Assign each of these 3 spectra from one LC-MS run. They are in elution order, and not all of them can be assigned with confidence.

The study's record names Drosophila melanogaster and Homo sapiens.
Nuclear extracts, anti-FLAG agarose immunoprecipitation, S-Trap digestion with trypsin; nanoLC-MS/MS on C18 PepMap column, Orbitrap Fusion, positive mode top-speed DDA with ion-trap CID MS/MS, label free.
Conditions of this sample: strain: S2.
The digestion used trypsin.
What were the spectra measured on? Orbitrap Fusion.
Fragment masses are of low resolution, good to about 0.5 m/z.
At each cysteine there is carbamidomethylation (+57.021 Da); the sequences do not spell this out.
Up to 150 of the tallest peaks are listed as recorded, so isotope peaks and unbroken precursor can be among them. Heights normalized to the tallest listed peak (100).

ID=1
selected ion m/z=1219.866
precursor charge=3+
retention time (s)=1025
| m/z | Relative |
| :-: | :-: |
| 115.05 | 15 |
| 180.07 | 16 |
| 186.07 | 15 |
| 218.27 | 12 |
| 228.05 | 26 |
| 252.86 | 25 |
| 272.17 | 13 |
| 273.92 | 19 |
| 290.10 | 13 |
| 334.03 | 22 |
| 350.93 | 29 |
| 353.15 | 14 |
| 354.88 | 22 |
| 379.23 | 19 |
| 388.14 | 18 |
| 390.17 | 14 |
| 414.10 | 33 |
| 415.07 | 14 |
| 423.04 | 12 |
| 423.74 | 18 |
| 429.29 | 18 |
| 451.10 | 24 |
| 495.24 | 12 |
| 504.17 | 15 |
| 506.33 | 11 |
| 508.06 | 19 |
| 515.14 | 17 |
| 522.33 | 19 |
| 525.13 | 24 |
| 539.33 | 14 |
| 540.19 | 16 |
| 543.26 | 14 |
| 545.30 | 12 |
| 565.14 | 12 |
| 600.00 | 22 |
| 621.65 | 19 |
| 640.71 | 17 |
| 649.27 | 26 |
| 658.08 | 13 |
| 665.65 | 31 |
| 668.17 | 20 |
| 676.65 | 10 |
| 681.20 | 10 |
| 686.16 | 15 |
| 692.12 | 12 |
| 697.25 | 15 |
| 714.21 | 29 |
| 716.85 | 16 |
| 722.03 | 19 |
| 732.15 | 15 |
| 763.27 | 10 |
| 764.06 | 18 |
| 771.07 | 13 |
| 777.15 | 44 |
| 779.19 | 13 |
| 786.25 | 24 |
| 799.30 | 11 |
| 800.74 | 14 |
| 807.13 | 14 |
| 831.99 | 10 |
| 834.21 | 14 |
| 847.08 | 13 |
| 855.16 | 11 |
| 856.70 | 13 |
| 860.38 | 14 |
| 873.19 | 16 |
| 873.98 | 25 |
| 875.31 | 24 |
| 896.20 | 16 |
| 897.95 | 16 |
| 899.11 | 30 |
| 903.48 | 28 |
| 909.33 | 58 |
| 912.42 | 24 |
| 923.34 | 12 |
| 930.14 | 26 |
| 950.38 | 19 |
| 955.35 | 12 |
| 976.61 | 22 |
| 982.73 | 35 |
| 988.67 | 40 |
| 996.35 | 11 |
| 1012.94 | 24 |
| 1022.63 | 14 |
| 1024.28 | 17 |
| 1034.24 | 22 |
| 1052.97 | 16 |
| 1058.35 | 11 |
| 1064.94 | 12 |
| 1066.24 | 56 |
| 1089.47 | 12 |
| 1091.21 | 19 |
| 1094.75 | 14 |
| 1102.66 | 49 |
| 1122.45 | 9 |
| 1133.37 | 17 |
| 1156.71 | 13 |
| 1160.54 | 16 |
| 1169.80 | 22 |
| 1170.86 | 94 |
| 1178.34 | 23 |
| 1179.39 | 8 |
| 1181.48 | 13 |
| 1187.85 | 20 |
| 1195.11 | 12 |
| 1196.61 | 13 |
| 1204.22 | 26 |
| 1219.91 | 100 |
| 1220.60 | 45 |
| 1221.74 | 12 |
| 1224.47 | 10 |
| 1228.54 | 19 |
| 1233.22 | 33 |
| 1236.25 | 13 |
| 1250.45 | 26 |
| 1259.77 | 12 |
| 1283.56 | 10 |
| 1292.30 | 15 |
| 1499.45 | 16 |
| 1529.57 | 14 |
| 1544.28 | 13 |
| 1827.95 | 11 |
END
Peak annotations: nothing assigned
Candidate sequences: no peptide assigned

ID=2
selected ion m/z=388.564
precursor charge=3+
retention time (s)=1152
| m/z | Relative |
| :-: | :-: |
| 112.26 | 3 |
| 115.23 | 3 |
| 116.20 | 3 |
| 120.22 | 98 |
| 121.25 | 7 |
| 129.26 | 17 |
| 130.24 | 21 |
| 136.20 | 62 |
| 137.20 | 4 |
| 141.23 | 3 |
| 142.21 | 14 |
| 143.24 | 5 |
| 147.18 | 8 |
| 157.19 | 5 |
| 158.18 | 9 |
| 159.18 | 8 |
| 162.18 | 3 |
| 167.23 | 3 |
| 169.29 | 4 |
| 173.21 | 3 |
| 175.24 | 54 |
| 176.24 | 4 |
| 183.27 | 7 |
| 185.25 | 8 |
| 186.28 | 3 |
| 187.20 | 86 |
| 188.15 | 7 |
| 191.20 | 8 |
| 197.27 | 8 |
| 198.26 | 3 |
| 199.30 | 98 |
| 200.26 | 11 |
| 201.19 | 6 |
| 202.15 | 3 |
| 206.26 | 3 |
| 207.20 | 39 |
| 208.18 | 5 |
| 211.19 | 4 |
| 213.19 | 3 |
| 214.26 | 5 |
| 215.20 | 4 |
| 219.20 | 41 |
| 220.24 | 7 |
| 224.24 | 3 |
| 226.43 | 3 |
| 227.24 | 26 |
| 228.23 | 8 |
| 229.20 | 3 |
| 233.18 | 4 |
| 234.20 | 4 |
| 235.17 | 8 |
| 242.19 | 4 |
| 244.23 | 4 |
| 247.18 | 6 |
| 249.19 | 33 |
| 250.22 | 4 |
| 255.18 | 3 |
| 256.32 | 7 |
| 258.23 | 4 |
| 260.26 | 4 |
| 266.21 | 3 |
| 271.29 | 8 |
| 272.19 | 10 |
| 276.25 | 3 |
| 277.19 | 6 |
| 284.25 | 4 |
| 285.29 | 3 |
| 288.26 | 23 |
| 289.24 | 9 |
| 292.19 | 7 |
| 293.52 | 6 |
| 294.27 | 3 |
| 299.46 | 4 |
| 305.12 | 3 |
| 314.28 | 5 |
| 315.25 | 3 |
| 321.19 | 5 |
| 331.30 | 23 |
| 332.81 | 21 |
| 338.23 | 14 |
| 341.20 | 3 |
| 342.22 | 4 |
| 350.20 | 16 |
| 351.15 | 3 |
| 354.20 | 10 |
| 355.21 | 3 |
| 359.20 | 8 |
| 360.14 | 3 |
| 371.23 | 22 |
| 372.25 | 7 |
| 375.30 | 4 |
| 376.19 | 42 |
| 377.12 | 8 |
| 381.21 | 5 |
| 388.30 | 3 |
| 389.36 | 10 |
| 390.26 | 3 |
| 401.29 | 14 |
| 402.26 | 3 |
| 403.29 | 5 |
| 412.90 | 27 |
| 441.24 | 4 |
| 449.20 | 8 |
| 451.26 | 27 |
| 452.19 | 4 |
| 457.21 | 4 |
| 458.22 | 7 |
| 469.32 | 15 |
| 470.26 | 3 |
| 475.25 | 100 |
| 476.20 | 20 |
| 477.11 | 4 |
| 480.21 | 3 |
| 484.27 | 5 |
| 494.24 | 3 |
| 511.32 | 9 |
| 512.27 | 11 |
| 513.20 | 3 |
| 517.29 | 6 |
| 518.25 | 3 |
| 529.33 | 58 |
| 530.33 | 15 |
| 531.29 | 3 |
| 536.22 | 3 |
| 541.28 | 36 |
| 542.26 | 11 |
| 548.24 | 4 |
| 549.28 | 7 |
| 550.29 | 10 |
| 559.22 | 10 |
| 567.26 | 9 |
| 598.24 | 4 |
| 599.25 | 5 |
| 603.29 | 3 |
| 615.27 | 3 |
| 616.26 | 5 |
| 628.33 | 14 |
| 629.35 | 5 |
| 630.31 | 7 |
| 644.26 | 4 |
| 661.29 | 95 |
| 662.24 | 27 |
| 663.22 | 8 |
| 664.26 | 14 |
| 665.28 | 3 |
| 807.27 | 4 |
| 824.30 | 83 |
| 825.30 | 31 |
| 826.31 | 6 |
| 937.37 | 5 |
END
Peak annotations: y1 +R 175.24 | y2 +L 288.26 | y3 +L 401.29 | y5 +GA 529.33 | y9^3+ 350.20 | b2 +DR 272.19 | b3 +S 359.20 | y1-NH3 158.18 | y2-NH3 271.29 | b4-H2O 469.32 | a3 331.30 | Imm-F 120.22 | y3 isotope 402.26 | y5 isotope 530.33
Candidate sequences:
1. DRSKFGALLR isolated at M+1	less likely
2. VLSLKYSTPR	less likely

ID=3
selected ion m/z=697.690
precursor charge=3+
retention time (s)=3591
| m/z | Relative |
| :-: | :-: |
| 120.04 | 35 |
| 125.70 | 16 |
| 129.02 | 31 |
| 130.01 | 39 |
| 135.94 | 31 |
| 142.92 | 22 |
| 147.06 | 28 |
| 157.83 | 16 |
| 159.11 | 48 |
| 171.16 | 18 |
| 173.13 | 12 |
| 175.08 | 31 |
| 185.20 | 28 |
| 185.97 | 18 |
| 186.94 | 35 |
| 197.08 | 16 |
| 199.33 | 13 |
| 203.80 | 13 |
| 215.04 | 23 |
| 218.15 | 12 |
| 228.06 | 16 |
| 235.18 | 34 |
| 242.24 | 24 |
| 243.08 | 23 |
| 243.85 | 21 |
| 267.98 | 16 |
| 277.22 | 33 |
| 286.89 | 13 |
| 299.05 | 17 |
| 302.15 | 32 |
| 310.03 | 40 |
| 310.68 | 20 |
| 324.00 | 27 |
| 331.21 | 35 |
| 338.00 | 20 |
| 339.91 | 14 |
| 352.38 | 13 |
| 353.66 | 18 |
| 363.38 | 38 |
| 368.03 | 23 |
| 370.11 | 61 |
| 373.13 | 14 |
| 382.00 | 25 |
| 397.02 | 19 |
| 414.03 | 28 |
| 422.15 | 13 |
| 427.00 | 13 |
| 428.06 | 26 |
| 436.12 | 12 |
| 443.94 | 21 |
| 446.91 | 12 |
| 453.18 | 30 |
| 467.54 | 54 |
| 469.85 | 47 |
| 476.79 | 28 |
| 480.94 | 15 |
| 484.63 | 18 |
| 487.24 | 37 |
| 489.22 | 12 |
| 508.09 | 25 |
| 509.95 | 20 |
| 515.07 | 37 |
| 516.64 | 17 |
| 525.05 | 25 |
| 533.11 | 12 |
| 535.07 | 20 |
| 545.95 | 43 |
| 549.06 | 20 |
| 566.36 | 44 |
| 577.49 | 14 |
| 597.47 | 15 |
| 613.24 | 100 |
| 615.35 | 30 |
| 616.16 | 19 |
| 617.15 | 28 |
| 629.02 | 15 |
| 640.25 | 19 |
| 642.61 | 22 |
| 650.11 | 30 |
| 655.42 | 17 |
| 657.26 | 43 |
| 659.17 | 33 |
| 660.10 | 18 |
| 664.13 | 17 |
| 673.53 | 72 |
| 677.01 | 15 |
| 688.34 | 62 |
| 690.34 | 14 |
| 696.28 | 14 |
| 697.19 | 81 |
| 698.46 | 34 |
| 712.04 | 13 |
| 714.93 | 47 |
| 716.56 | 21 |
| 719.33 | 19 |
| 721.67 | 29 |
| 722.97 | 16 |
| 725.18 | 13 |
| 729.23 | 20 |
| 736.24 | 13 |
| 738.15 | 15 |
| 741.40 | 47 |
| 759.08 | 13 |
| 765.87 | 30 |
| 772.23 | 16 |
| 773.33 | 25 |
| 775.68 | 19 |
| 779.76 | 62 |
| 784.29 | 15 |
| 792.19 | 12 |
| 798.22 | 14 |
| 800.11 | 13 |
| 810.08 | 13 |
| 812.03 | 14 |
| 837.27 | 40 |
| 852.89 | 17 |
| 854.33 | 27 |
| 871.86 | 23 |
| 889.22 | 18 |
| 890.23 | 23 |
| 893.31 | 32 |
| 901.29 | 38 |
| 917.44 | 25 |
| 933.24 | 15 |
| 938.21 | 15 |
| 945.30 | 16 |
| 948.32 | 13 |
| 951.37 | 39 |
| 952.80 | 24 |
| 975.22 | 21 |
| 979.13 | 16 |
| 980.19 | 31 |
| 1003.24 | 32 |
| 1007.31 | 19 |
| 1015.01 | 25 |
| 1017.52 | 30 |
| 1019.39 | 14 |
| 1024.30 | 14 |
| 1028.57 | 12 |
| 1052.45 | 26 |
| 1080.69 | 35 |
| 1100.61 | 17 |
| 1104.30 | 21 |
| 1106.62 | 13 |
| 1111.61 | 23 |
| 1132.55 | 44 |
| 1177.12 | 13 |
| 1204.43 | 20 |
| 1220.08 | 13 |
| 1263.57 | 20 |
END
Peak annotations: nothing assigned
Candidate sequences: none found